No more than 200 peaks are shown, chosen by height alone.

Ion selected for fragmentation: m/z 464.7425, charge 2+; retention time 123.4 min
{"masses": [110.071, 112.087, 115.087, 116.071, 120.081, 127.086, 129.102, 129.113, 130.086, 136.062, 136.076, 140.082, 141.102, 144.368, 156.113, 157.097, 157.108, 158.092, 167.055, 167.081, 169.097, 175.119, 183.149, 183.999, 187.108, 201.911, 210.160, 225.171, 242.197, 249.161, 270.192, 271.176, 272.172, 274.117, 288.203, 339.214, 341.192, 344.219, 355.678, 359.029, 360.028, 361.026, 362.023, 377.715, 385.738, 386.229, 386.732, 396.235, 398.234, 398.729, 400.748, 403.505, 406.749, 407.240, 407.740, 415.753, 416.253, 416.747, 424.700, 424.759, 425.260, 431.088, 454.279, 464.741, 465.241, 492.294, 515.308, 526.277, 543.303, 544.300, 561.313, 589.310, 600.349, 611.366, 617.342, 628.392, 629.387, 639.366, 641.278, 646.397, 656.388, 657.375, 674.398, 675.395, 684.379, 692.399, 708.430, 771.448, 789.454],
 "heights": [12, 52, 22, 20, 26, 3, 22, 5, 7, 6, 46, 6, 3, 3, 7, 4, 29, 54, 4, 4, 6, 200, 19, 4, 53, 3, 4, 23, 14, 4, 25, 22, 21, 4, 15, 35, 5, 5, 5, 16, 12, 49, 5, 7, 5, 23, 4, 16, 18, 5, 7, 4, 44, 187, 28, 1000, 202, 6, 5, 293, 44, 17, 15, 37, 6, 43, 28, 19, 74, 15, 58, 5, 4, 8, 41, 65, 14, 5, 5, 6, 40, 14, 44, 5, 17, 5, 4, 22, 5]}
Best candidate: RLS[+79.9663]GFLR, firm
Modified residues: phosphorylation on S3 | Formula: C38H66N13O12P | Matched intensity: 59% | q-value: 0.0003 | Neutral mass: 927.470 Da | Stretches of unproven order: R1-L2, G4-F5
Interpreted peaks: immonium R-17 112.09, immonium F 120.08, a1 129.11, y1-18 157.11, y1-17 158.09, y1 175.12, a2 242.20, b2 270.19, y2-17 271.18, y2 288.20, b3-98 339.21, b4-98 396.24, p-98^2 415.75, p-98^2 13C 416.25, p^2 464.74, p^2 13C 465.24, y4 492.29, b5-98 543.30, y5-98 561.31, b5 641.28, b6-98 656.39, y6-98 674.40

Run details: Sample origin: Homo sapiens. Recorded for this sample: health: multiple myeloma; strain: AMO-1; extract: phosphopeptide enrichment (Fe3+-IMAC). The proteins had been digested by trypsin. Acquisition details: instrument Q Exactive Plus, fragmentation HCD.